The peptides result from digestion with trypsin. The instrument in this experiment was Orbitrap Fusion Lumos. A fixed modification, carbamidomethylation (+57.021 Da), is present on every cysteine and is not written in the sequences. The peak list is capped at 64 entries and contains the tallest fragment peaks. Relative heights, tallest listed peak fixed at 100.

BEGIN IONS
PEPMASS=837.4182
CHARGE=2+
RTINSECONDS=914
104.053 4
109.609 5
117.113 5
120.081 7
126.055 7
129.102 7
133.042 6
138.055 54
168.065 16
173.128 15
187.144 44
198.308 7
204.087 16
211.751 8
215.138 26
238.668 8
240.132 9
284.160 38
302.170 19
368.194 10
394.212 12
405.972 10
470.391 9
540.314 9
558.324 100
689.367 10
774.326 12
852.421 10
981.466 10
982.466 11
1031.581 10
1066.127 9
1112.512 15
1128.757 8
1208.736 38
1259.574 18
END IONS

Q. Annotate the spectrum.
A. 558.324 is y6 | 689.367 is y7 +M | 852.421 is y8 +Y | 981.466 is y9 +E | 1112.512 is y10 +M | 1259.574 is y11 +F | 215.138 is b2 +TL | 302.170 is b3 +S | 129.102 is y1-H2O | 540.314 is y6-H2O | 284.160 is b3-H2O | 187.144 is a2 | 104.053 is imm(M) | 120.081 is imm(F) | 982.466 is y9 isotope

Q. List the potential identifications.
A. TLSIFMEYMPGGSIK
Match probability: 99%

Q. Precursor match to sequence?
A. The calculated value is m/z 837.4175, and the resulting error is +0.8 ppm.

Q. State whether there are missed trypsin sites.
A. None present.